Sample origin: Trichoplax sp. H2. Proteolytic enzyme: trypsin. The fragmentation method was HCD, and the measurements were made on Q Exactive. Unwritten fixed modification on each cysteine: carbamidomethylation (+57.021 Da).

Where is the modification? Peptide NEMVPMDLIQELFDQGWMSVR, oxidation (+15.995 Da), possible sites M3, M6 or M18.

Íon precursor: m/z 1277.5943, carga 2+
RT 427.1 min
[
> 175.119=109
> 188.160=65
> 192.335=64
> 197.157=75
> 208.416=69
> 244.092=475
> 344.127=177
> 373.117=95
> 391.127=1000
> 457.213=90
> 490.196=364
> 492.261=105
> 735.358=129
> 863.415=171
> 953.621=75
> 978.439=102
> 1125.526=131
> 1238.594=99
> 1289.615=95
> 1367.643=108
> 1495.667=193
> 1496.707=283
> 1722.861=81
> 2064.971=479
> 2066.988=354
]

The modification is placed on M3, which gives NEM[Oxidation]VPMDLIQELFDQGWMSVR. It is M3, and not M6, that fits b3 at 391.127, b4 at 490.196 and y17 at 2064.971. For b3 at 391.127, b4 at 490.196 and y17 at 2064.971, M3 gives a match and placement on M18 gives none.

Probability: 99%
Identified fragments:
- y1, 175.119
- b2, 244.092
- internal PMD, 344.127
- b3-18, 373.117
- b3, 391.127
- internal PMDL, 457.213
- b4, 490.196
- y4, 492.261
- y6, 735.358
- y7, 863.415
- y8, 978.439
- y9, 1125.526
- y10, 1238.594
- y11, 1367.643
- y17, 2064.971